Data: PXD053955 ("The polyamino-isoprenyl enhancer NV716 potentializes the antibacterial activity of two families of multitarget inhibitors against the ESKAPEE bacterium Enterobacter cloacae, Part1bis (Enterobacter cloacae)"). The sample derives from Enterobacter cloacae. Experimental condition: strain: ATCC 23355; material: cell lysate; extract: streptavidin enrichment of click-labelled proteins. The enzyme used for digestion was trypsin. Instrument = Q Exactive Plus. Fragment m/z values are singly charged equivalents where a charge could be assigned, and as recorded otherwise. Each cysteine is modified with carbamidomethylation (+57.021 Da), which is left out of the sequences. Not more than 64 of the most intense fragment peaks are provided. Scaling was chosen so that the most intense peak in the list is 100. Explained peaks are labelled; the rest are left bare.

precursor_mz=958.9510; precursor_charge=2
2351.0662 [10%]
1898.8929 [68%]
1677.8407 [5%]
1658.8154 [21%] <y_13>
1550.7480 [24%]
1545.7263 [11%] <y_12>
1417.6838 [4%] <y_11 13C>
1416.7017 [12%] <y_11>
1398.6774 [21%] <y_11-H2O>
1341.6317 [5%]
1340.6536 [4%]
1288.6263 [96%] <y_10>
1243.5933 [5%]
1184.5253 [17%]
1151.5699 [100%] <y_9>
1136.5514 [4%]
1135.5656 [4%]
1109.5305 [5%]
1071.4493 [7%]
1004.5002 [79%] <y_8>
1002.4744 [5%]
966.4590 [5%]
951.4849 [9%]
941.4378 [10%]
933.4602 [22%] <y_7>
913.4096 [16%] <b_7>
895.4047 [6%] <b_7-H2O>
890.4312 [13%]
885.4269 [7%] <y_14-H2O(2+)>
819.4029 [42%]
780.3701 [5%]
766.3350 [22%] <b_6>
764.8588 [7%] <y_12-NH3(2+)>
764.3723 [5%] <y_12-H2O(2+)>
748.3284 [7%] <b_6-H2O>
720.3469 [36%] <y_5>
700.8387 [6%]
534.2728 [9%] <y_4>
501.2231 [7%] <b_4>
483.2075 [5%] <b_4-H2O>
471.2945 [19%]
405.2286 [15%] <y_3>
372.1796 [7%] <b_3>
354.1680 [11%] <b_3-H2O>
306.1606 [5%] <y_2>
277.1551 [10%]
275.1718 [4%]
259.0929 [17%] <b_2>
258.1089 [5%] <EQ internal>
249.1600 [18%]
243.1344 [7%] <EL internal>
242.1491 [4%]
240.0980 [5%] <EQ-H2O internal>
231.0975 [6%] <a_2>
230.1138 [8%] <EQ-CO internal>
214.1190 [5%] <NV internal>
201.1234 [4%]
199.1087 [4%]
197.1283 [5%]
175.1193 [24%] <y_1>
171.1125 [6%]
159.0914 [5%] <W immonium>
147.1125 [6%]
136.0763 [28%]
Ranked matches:
#1 EELEQHFANVWEVMR (confidence 0.99)
Elemental formula: C85H125N23O26S
Monoisotopic mass: 1915.8887 Da
Observed mass: 1915.887 Da
Residues whose order the peaks leave open: N9-V10